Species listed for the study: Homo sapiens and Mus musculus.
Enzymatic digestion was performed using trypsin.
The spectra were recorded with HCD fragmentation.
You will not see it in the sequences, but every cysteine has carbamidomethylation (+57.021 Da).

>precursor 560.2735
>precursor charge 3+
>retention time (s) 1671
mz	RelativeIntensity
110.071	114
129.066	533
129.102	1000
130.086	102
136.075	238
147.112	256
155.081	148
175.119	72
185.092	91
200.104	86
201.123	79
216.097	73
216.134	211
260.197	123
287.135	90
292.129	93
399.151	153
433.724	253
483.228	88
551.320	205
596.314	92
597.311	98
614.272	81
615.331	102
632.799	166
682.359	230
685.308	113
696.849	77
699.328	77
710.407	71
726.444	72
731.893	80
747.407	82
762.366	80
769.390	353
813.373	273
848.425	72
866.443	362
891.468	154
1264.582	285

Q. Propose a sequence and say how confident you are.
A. GAASKPADDPSMYQLK
Assignment confidence: very high, 99%
Not ruled out: none

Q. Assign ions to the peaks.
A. [(129.07, "b2"), (129.10, "y1-H2O"), (130.09, "y1-NH3"), (136.08, "imm. Y"), (147.11, "y1"), (185.09, "int PS"), (200.10, "b3"), (216.13, "int SK"), (260.20, "y2"), (287.14, "b4"), (292.13, "int YQ"), (399.15, "int PADD"), (433.72, "y7++"), (551.32, "y4"), (632.80, "y11++"), (682.36, "y5"), (696.85, "y12++"), (769.39, "y6"), (813.37, "b9"), (848.43, "y7-H2O"), (866.44, "y7"), (1264.58, "y11")]